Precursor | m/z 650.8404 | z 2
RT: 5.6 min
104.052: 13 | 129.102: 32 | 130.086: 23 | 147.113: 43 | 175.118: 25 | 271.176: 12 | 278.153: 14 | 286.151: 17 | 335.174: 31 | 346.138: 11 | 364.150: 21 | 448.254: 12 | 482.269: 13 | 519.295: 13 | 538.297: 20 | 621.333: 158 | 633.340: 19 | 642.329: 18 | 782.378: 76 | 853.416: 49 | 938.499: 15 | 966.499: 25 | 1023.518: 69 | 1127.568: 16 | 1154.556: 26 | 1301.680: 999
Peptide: REPVGQDALGMK
Assignment confidence: very strong
Mods: none
Molecular formula: C54H93N17O18S
Calculated monoisotopic mass: 1299.6605 Da
Precursor mass error: +4.4 ppm
Backbone bonds with an ion: 7 of 11
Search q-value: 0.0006
Observed mass: 1299.666 Da
Order not shown by the fragments: R1-E2, P3-V4, G5-D7
Identified fragments:
104.052: 13 = immonium M | 129.102: 32 = y(1)-H2O | 130.086: 23 = y(1)-NH3 | 147.113: 43 = y(1) | 175.118: 25 = unassigned | 271.176: 12 = unassigned | 278.153: 14 = y(2) | 286.151: 17 = b(2) | 335.174: 31 = y(3) | 346.138: 11 = unassigned | 364.150: 21 = unassigned | 448.254: 12 = y(4) | 482.269: 13 = b(4) | 519.295: 13 = y(5) | 538.297: 20 = unassigned | 621.333: 158 = unassigned | 633.340: 19 = unassigned | 642.329: 18 = precursor-NH3²⁺ | 782.378: 76 = b(7) | 853.416: 49 = b(8) | 938.499: 15 = a(9) | 966.499: 25 = b(9) | 1023.518: 69 = b(10) | 1127.568: 16 = unassigned | 1154.556: 26 = b(11) | 1301.680: 999 = unassigned

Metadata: Proteins were cut into peptides with trypsin. Note that the instrument was Orbitrap Fusion Lumos.